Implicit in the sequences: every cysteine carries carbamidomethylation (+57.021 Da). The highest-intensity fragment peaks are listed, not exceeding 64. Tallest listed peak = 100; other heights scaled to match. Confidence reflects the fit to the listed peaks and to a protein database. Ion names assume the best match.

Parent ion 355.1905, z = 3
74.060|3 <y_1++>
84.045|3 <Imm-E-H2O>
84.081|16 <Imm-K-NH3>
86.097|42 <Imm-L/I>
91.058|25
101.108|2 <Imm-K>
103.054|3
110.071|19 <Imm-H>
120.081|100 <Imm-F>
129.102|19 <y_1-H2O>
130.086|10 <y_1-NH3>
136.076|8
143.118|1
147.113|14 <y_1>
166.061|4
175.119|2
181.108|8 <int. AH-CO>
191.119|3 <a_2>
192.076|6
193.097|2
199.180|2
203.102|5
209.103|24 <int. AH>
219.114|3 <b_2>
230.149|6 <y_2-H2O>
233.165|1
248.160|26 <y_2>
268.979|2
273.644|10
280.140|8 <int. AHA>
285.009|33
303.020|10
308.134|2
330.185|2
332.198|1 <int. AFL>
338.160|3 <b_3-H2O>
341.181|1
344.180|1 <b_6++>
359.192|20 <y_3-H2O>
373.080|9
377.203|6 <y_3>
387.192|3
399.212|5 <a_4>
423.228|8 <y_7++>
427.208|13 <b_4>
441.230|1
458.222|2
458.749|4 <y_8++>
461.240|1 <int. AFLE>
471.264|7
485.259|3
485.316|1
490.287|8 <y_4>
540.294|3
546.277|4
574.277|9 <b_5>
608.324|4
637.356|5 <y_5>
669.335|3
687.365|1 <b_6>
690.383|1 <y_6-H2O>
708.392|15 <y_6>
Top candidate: FAHAFLETK [99%]
Formula: C51H74N12O13
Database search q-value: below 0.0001
Protein match: SnoaL-like domain-containing protein (SMACR_08803, A0A8S8ZHW3)
Residues: 77-85

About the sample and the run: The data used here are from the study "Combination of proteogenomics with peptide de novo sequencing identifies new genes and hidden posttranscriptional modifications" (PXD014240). Source organism: Sordaria macrospora. Sample details: strain: R19027 (wild type); genotype: wild type; genome: PRJNA391581; material: mycelium; time: 7 days; medium: BMM liquid medium; method: trypsin digestion, pH 8. Protease: trypsin.